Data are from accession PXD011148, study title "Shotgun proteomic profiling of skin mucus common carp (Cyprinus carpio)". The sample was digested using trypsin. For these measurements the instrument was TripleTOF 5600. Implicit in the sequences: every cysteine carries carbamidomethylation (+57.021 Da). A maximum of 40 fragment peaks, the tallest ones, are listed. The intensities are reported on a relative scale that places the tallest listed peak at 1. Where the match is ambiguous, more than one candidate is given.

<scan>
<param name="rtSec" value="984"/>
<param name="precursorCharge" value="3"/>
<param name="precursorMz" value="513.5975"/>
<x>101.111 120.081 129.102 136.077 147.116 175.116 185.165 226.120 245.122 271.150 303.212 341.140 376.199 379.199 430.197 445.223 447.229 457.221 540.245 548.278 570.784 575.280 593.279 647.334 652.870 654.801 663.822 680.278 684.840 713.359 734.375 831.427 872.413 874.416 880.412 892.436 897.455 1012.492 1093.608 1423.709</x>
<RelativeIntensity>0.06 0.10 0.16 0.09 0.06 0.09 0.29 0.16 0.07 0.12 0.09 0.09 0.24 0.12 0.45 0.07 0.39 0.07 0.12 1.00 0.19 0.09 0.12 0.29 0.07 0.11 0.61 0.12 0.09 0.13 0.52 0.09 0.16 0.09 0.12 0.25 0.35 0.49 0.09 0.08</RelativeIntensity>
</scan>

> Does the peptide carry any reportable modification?
No, none to report.

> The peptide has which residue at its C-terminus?
Arginine, written R.

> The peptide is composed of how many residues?
14 residues in total.

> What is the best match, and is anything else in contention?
{"IVADKDYSVTANSR": 0.99}

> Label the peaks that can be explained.
136.08 [imm Y]; 175.12 [y1]; 185.17 [a2]; 245.12 [y2-NH3]; 376.20 [y3]; 430.20 [y4-NH3]; 447.23 [y4]; 548.28 [y5]; 570.78 [y10^2]; 647.33 [y6]; 654.80 [y12-H2O^2]; 663.82 [y12^2]; 713.36 [y13^2]; 734.38 [y7]; 874.42 [b8-H2O]; 880.41 [y8-NH3]; 892.44 [b8]; 897.46 [y8]

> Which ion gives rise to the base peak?
At m/z 548.278: y5, corresponding to the last 5 residues (TANSR), charge 1+.

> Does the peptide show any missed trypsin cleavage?
Yes, 1; the enzyme did not cut after K5.